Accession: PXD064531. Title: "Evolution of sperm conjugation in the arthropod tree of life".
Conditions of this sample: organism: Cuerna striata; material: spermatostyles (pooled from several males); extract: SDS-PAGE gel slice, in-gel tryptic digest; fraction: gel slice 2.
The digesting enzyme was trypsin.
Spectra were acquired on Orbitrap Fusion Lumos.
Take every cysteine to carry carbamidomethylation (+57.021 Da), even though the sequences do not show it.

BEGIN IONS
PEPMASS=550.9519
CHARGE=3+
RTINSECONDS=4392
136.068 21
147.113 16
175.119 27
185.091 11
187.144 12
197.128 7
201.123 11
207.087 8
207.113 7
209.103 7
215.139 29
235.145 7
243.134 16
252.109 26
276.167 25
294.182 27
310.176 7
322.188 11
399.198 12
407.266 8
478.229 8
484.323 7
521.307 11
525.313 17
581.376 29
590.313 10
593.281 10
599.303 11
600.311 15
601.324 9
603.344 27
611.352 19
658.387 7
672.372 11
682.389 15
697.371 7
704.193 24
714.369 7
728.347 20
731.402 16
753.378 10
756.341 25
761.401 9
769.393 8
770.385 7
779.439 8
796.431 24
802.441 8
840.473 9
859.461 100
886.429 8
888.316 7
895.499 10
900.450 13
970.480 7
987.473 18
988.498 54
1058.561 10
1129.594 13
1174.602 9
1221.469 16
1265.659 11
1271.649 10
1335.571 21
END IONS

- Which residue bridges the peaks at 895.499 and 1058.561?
  Gap 163.062: tyrosine (Y), residue mass 163.063.

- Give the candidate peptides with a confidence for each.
  AQNAHAYVNAGFLFK, probability 0.99

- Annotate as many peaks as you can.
  294.182 is y2; 276.167 is y2-18; 756.341 is b7; 796.431 is y7; 728.347 is a7; 611.352 is y5; 147.113 is y1; 682.389 is y6; 1129.594 is y10; 1058.561 is y9; 895.499 is y8; 593.281 is b6; 407.266 is y3

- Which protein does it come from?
  FAD-binding PCMH-type domain-containing protein (g.42833, A0A1B6G9B1, Cuerna arida), residues 421 to 435.

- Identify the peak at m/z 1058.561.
  The ion y9 accounts for m/z 1058.561: the last 9 residues (YVNAGFLFK), charge 1+.

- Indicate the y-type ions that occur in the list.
  y1, y2, y3, y5, y6, y7, y8, y9 and y10.